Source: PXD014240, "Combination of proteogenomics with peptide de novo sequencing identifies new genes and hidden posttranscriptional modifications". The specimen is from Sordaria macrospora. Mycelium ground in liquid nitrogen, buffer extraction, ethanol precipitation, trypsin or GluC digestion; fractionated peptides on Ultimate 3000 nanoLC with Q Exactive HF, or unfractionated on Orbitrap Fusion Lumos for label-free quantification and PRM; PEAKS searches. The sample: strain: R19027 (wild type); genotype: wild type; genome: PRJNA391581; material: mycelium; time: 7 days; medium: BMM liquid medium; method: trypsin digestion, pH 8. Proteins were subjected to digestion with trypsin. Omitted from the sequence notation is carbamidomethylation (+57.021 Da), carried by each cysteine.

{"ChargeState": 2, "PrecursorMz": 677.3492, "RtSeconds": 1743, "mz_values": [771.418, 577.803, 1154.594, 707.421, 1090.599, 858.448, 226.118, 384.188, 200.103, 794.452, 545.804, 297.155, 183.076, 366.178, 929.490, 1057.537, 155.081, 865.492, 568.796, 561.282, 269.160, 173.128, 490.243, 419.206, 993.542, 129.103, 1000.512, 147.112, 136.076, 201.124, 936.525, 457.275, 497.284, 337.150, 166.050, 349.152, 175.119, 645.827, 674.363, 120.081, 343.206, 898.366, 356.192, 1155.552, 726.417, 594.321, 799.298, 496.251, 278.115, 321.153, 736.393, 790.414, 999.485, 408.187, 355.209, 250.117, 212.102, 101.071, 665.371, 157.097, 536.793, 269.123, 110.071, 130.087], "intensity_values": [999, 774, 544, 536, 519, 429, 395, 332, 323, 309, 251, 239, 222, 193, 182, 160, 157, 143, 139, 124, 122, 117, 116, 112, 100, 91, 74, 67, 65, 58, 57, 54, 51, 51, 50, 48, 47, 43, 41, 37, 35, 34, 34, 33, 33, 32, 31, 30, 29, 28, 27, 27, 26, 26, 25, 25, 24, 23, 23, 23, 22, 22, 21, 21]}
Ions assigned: 175.119 [y1 +R]; 419.206 [y3 +PM[Oxidation]]; 490.243 [y4 +A]; 561.282 [y5 +A]; 674.363 [y6 +I]; 771.418 [y7 +P]; 858.448 [y8 +S]; 929.490 [y9 +A]; 1057.537 [y11 +GA]; 1154.594 [y12 +P]; 577.803 [y12++]; 200.103 [b2 +AQ]; 297.155 [b3 +P]; 496.251 [b6 +GAA]; 355.209 [y3-CH4SO]; 497.284 [y5-CH4SO]; 707.421 [y7-CH4SO]; 794.452 [y8-CH4SO]; 865.492 [y9-CH4SO]; 936.525 [y10-CH4SO]; 993.542 [y11-CH4SO]; 1090.599 [y12-CH4SO]; 545.804 [y12-CH4SO++]; 568.796 [y12-H2O++]; 183.076 [b2-NH3]; 337.150 [b4-NH3]; 408.187 [b5-NH3]; 269.160 [a3]; 155.081 [int(PG)]; 226.118 [int(QP)]; 384.188 [int(PGAAS)]; 101.071 [immonium Q]
Likeliest peptide: AQPGAASPIAAPM[Oxidation]R
Probability: 98%
Calculated monoisotopic mass: 1352.6871 Da
Explained intensity: 84%
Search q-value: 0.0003